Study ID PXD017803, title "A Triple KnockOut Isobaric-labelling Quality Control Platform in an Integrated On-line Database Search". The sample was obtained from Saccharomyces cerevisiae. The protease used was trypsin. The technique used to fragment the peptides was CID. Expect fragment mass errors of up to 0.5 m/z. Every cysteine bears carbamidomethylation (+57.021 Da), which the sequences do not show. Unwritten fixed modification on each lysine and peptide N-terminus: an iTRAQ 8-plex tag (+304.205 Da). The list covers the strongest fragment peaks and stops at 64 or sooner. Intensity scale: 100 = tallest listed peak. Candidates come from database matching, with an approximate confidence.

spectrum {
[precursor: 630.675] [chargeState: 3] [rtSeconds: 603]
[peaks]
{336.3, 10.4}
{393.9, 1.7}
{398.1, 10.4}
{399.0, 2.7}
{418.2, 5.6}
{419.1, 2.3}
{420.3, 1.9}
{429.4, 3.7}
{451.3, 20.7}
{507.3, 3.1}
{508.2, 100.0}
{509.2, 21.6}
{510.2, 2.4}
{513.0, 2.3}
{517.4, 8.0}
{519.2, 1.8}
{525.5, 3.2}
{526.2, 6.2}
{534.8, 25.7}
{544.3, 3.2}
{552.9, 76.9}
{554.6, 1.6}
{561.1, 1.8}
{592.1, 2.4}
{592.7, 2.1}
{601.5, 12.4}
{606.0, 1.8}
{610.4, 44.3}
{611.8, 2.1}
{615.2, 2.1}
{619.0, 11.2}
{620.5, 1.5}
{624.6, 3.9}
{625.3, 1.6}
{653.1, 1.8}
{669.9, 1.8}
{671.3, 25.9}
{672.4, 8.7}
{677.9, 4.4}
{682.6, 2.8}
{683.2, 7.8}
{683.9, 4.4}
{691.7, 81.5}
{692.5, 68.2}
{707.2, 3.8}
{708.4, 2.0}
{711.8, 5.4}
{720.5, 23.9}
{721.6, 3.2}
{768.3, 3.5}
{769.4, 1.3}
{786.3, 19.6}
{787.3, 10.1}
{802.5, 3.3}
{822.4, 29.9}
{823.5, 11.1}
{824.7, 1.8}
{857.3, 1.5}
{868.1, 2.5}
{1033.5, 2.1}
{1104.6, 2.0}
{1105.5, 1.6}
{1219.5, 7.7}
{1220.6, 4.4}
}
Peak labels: y2 at 508.2, b10^2+ at 691.7, b8^2+ at 552.9, b9^2+ at 610.4, b5 at 822.4, y3 at 671.3, y7^2+ at 534.8, b11^2+ at 720.5, y2 13C at 509.2, y1 at 451.3, y4 at 786.3, b9-H2O^2+ at 601.5, b5 13C at 823.5, y3^2+ at 336.3, y4 13C at 787.3, y3 13C at 672.4, b7^2+ at 517.4, b9 at 1219.5, b1 at 418.2, b9 13C at 1220.6, parent-H2O^3+ at 624.6, b4 at 707.2, y4-H2O at 768.3, y8^2+ at 592.7, b7 at 1033.5, b8 at 1104.6, b4 13C at 708.4, b8 13C at 1105.5, y4-H2O 13C at 769.4
Sequences that fit:
* ITSTDPNADYGK (0.99)
PTMs: only the fixed ones
Formula: C68[13C]14H132N20[15N]2O28
Theoretical neutral mass: 1888.9992 Da
Cleavages seen: 8 of 11
Protein: Citrate synthase, mitochondrial (CIT1, P00890)
Species: Saccharomyces cerevisiae
Neutral mass: 1889.003 Da
Order not fixed by the main ion series: T2-T4, P6-N7